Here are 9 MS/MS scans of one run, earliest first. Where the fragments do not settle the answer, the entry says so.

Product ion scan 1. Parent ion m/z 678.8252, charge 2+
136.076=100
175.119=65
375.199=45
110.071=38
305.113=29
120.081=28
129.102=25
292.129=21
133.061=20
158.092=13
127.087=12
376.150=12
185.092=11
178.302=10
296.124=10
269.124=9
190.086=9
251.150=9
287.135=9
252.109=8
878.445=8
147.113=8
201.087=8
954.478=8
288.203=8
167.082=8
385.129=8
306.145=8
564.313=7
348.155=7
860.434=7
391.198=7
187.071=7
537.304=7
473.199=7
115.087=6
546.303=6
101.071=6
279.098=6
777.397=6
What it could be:
1) KGFGGVTETPSYN (moderate)
Peak assignments:
136.076=100 [imm Y]
175.119=65 [?]
375.199=45 [?]
110.071=38 [?]
305.113=29 [?]
120.081=28 [imm F]
129.102=25 [?]
292.129=21 [?]
133.061=20 [y1]
158.092=13 [?]
127.087=12 [?]
376.150=12 [?]
185.092=11 [?]
178.302=10 [?]
296.124=10 [y2]
269.124=9 [?]
190.086=9 [?]
251.150=9 [?]
287.135=9 [?]
252.109=8 [?]
878.445=8 [?]
147.113=8 [?]
201.087=8 [?]
954.478=8 [?]
288.203=8 [?]
167.082=8 [?]
385.129=8 [?]
306.145=8 [?]
564.313=7 [?]
348.155=7 [internal PSY]
860.434=7 [?]
391.198=7 [?]
187.071=7 [?]
537.304=7 [?]
473.199=7 [?]
115.087=6 [?]
546.303=6 [b6]
101.071=6 [?]
279.098=6 [y2-NH3]
777.397=6 [?]

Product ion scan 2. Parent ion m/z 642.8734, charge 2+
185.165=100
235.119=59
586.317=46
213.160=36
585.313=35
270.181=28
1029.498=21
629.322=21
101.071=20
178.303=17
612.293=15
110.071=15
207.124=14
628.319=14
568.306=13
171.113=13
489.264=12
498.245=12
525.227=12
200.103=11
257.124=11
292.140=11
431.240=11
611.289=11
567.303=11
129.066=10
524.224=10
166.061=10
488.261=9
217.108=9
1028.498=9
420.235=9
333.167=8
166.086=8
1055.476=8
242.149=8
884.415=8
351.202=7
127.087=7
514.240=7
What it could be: not identified

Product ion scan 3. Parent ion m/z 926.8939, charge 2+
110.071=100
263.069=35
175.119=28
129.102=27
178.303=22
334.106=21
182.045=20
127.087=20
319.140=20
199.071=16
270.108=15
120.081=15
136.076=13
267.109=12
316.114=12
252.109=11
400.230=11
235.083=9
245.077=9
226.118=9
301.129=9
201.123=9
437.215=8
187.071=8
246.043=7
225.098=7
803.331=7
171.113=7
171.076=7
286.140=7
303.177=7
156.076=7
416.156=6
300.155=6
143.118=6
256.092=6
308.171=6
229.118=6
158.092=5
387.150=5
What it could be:
1) DM(ox)AVEGLHESTSFNHY (weak)
Peak assignments:
110.071=100 [imm H]
263.069=35 [b2]
175.119=28 [?]
129.102=27 [?]
178.303=22 [?]
334.106=21 [b3]
182.045=20 [?]
127.087=20 [?]
319.140=20 [y2]
199.071=16 [b2-CH4SO]
270.108=15 [b3-CH4SO]
120.081=15 [imm F]
136.076=13 [imm Y]
267.109=12 [?]
316.114=12 [?]
252.109=11 [?]
400.230=11 [?]
235.083=9 [?]
245.077=9 [?]
226.118=9 [?]
301.129=9 [y2-H2O]
201.123=9 [?]
437.215=8 [internal EGLH]
187.071=8 [?]
246.043=7 [?]
225.098=7 [?]
803.331=7 [?]
171.113=7 [?]
171.076=7 [?]
286.140=7 [internal VEG]
303.177=7 [?]
156.076=7 [?]
416.156=6 [y3-NH3]
300.155=6 [internal AVE]
143.118=6 [?]
256.092=6 [?]
308.171=6 [internal GLH]
229.118=6 [?]
158.092=5 [?]
387.150=5 [?]

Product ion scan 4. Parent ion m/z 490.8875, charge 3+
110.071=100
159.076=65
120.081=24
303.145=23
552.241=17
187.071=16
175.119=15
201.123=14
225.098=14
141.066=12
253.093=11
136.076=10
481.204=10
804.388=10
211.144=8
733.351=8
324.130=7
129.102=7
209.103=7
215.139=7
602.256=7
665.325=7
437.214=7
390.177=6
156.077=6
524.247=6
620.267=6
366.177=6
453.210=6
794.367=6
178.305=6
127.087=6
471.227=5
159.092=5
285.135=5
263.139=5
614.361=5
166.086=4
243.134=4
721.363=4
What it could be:
1) DADLDHAIETSHF (very strong)
Theoretical neutral mass: 1469.6423 Da; Organism: Scylla paramamosain; Residues the ladder does not order: D1-A2, D3-D5, E9-T10
Peak assignments:
110.071=100 [imm H]
159.076=65 [a2]
120.081=24 [imm F]
303.145=23 [y2]
552.241=17 [?]
187.071=16 [b2]
175.119=15 [?]
201.123=14 [?]
225.098=14 [internal SH]
141.066=12 [?]
253.093=11 [internal DH]
136.076=10 [?]
481.204=10 [internal DLDH]
804.388=10 [y7]
211.144=8 [?]
733.351=8 [y6]
324.130=7 [internal DHA]
129.102=7 [?]
209.103=7 [internal HA]
215.139=7 [internal IE-CO]
602.256=7 [y5-H2O]
665.325=7 [?]
437.214=7 [internal LDHA]
390.177=6 [y3]
156.077=6 [?]
524.247=6 [?]
620.267=6 [y5]
366.177=6 [internal LDH]
453.210=6 [?]
794.367=6 [?]
178.305=6 [?]
127.087=6 [?]
471.227=5 [y8 2+]
159.092=5 [?]
285.135=5 [y2-H2O]
263.139=5 [?]
614.361=5 [?]
166.086=4 [y1]
243.134=4 [internal IE]
721.363=4 [?]

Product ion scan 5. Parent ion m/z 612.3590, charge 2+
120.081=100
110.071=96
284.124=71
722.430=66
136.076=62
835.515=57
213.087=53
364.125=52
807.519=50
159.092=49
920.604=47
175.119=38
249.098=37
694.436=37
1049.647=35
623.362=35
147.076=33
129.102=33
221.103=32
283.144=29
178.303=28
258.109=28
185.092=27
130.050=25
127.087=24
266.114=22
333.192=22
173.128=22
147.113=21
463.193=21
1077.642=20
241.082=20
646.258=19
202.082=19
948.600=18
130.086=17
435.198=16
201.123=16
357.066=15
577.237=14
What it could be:
1) RIPNAAVLLEQ (very strong)
Theoretical neutral mass: 1222.7034 Da; Residues the ladder does not order: R1-A6
Peak assignments:
120.081=100 [?]
110.071=96 [?]
284.124=71 [?]
722.430=66 [b7]
136.076=62 [?]
835.515=57 [b8]
213.087=53 [?]
364.125=52 [?]
807.519=50 [a8]
159.092=49 [?]
920.604=47 [a9]
175.119=38 [?]
249.098=37 [?]
694.436=37 [a7]
1049.647=35 [a10]
623.362=35 [b6]
147.076=33 [y1]
129.102=33 [?]
221.103=32 [?]
283.144=29 [?]
178.303=28 [?]
258.109=28 [y2-H2O]
185.092=27 [?]
130.050=25 [y1-NH3]
127.087=24 [?]
266.114=22 [?]
333.192=22 [?]
173.128=22 [?]
147.113=21 [?]
463.193=21 [?]
1077.642=20 [b10]
241.082=20 [?]
646.258=19 [?]
202.082=19 [?]
948.600=18 [b9]
130.086=17 [?]
435.198=16 [?]
201.123=16 [?]
357.066=15 [?]
577.237=14 [?]

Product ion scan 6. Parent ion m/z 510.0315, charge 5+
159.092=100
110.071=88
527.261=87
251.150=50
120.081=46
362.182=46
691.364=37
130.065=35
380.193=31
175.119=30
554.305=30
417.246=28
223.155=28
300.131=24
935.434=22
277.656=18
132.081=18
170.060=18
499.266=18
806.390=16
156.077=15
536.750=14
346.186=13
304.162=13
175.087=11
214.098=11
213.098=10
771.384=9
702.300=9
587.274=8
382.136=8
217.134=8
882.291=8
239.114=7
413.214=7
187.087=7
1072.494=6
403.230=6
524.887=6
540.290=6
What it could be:
1) HLEFPFWWDDTHEDHHIER (very strong)
Theoretical neutral mass: 2545.1200 Da; Organism: Scylla paramamosain; Residues the ladder does not order: H1-L2, P5-F6
Peak assignments:
159.092=100 [imm W]
110.071=88 [imm H]
527.261=87 [b4]
251.150=50 [b2]
120.081=46 [imm F]
362.182=46 [b3-H2O]
691.364=37 [y5]
130.065=35 [?]
380.193=31 [b3]
175.119=30 [y1]
554.305=30 [y4]
417.246=28 [y3]
223.155=28 [a2]
300.131=24 [?]
935.434=22 [y7]
277.656=18 [y4 2+]
132.081=18 [?]
170.060=18 [?]
499.266=18 [a4]
806.390=16 [y6]
156.077=15 [?]
536.750=14 [y8 2+]
346.186=13 [y5 2+]
304.162=13 [y2]
175.087=11 [?]
214.098=11 [?]
213.098=10 [?]
771.384=9 [b6]
702.300=9 [y11 2+]
587.274=8 [y9 2+]
382.136=8 [internal HED]
217.134=8 [?]
882.291=8 [?]
239.114=7 [internal TH]
413.214=7 [?]
187.087=7 [?]
1072.494=6 [y8]
403.230=6 [?]
524.887=6 [?]
540.290=6 [?]

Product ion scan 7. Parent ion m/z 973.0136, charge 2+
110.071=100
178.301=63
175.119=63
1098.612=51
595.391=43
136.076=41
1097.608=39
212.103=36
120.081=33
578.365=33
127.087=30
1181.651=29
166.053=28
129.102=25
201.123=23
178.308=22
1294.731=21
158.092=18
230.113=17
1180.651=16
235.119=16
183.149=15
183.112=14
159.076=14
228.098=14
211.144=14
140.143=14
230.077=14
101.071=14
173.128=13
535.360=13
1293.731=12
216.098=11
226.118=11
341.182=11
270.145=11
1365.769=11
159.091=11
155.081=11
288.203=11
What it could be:
1) ASSLSAAIM(ox)PNYQPPIIR (strong)
Theoretical neutral mass: 1944.0139 Da; Organism: Scylla paramamosain; Residues the ladder does not order: A1-S2, S3-M9, P10-Q13, P14-I16
Peak assignments:
110.071=100 [?]
178.301=63 [?]
175.119=63 [y1]
1098.612=51 [y9 13C]
595.391=43 [y5]
136.076=41 [imm Y]
1097.608=39 [y9]
212.103=36 [internal SAA-H2O]
120.081=33 [?]
578.365=33 [y5-NH3]
127.087=30 [?]
1181.651=29 [?]
166.053=28 [?]
129.102=25 [?]
201.123=23 [?]
178.308=22 [?]
1294.731=21 [?]
158.092=18 [y1-NH3]
230.113=17 [internal SAA]
1180.651=16 [y10-CH4SO]
235.119=16 [?]
183.149=15 [?]
183.112=14 [?]
159.076=14 [b2]
228.098=14 [b3-H2O]
211.144=14 [?]
140.143=14 [?]
230.077=14 [?]
101.071=14 [imm Q]
173.128=13 [?]
535.360=13 [?]
1293.731=12 [y11-CH4SO]
216.098=11 [?]
226.118=11 [?]
341.182=11 [b4-H2O]
270.145=11 [?]
1365.769=11 [?]
159.091=11 [?]
155.081=11 [?]
288.203=11 [y2]

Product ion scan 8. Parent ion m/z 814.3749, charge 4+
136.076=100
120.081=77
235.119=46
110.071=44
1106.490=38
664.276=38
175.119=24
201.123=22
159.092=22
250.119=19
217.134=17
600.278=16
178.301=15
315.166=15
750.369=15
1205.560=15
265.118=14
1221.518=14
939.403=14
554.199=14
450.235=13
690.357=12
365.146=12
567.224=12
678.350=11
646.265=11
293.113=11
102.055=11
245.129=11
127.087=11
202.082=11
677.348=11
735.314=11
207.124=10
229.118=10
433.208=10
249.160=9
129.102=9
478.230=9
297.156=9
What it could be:
1) LSNYLDPVNELHWDDVIYEGFAPHTM(ox)Y (strong)
Theoretical neutral mass: 3253.4703 Da; Residues the ladder does not order: L1-S2, L5-E19, G20-F21, H24-Y27
Peak assignments:
136.076=100 [imm Y]
120.081=77 [imm F]
235.119=46 [internal PH]
110.071=44 [imm H]
1106.490=38 [?]
664.276=38 [y5]
175.119=24 [?]
201.123=22 [b2]
159.092=22 [imm W]
250.119=19 [?]
217.134=17 [?]
600.278=16 [y5-CH4SO]
178.301=15 [?]
315.166=15 [b3]
750.369=15 [?]
1205.560=15 [?]
265.118=14 [y2-CH4SO]
1221.518=14 [?]
939.403=14 [y8]
554.199=14 [internal HWDD]
450.235=13 [a4]
690.357=12 [internal PVNELH]
365.146=12 [internal SNY]
567.224=12 [y4]
678.350=11 [?]
646.265=11 [y5-H2O]
293.113=11 [internal YE]
102.055=11 [imm E]
245.129=11 [?]
127.087=11 [?]
202.082=11 [internal SN]
677.348=11 [?]
735.314=11 [y6]
207.124=10 [internal PH-CO]
229.118=10 [internal LD]
433.208=10 [?]
249.160=9 [?]
129.102=9 [?]
478.230=9 [b4]
297.156=9 [b3-H2O]

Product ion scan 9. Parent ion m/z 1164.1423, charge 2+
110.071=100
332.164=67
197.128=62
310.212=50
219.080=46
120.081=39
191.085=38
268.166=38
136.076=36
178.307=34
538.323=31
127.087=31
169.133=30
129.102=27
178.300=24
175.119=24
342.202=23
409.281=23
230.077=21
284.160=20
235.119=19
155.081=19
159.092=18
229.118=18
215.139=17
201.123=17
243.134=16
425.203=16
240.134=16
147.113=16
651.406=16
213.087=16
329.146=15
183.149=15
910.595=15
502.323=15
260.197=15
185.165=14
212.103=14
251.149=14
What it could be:
1) M(ox)AITSLVDNLEDVPVLVELIK (moderate)
Peak assignments:
110.071=100 [?]
332.164=67 [b3]
197.128=62 [?]
310.212=50 [?]
219.080=46 [b2]
120.081=39 [?]
191.085=38 [a2]
268.166=38 [b3-CH4SO]
136.076=36 [?]
178.307=34 [?]
538.323=31 [?]
127.087=31 [?]
169.133=30 [?]
129.102=27 [y1-H2O]
178.300=24 [?]
175.119=24 [?]
342.202=23 [?]
409.281=23 [?]
230.077=21 [?]
284.160=20 [?]
235.119=19 [?]
155.081=19 [b2-CH4SO]
159.092=18 [?]
229.118=18 [?]
215.139=17 [?]
201.123=17 [?]
243.134=16 [?]
425.203=16 [?]
240.134=16 [?]
147.113=16 [y1]
651.406=16 [?]
213.087=16 [?]
329.146=15 [?]
183.149=15 [?]
910.595=15 [y8]
502.323=15 [y4]
260.197=15 [y2]
185.165=14 [?]
212.103=14 [?]
251.149=14 [?]

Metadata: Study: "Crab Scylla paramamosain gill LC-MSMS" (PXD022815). The sample was taken from Scylla paramamosain. For digestion, trypsin was used. Precursors were fragmented using HCD; instrument: Orbitrap Fusion Lumos.